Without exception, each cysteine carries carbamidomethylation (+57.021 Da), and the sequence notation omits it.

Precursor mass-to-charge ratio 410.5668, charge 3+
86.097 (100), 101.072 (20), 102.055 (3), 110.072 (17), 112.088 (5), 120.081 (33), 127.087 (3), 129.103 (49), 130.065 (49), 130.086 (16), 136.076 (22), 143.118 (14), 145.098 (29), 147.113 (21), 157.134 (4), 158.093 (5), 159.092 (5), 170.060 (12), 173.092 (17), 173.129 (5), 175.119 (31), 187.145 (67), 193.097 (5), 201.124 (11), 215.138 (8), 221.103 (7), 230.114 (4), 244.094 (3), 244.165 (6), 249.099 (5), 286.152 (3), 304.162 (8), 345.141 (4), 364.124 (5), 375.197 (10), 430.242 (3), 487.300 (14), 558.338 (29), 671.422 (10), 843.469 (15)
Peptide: TLTAGDIASRPK, 99%
Modified residues: none; Monoisotopic mass: 1228.6776 Da; Matched intensity: 59%; Cleavages seen: 7 of 11; Order not fixed by the main ion series: T1-L2, T3-A4, G5-D6, S9-R10
Marked peaks: 86.097 -> imm L/I, 112.088 -> imm R-NH3, 129.103 -> y_1-H2O+, 130.086 -> y_1-NH3+, 145.098 -> TA-CO internal, 147.113 -> y_1+, 173.092 -> TA internal, 187.145 -> a_2+, 215.138 -> b_2+, 230.114 -> TAG internal, 244.094 -> AGD internal, 244.165 -> y_2+, 345.141 -> TAGD internal, 487.300 -> y_4+, 558.338 -> y_5+, 671.422 -> y_6+, 843.469 -> y_8+

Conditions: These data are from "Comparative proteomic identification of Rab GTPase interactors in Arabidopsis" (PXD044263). Species sampled: Arabidopsis thaliana. The sample: strain: Col-0; material: roots; treatment: naphthyl acetic acid; dose: 5 µM; time: 3 days after treatment (17 days growth); medium: 0.3x Murashige and Skoog, 1% sucrose, liquid; extract: anti-GFP co-immunoprecipitation of crosslinked microsomes. Cleaved with trypsin. MS/MS acquired on Q Exactive.